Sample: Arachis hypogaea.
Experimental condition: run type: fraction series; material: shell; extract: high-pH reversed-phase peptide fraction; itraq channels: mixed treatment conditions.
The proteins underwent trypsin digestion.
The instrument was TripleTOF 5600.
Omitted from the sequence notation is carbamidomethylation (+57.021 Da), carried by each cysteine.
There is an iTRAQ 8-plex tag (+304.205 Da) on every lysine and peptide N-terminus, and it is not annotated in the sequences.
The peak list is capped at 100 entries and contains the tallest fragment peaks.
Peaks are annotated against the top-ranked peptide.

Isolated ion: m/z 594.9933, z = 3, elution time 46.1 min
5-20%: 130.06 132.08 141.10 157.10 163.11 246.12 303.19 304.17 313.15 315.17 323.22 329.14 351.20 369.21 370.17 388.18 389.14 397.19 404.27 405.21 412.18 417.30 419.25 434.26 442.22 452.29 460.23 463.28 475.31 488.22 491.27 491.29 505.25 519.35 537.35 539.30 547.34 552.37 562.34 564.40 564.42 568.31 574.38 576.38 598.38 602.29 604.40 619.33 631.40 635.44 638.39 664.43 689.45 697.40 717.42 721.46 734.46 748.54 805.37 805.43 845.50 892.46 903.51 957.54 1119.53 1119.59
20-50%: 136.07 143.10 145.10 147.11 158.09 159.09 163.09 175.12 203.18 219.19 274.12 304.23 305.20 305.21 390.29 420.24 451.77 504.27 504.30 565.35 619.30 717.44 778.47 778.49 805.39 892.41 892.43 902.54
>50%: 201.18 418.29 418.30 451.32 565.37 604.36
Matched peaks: 158.09 y1-NH3, 159.09 immonium W, 175.12 y1, 305.21 tag ion, 388.18 y3-NH3, 389.14 internal-SWD, 390.29 a1, 405.21 y3, 418.30 b1, 504.27 y4, 565.37 b2, 602.29 y5-NH3, 619.30 y5, 664.43 b3, 721.46 b4, 778.47 b5, 805.39 y6, 892.41 y7, 1119.53 y10
Best candidate: IFVGGLSWDVTER
Match probability: 0.99
Molecular formula: C75[13C]7H127N20[15N]O23
Calculated monoisotopic mass: 1781.9619 Da
Share of listed intensity explained: 29%
Backbone bonds with an ion: 11 of 12
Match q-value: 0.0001
Order not shown by the fragments: T11-E12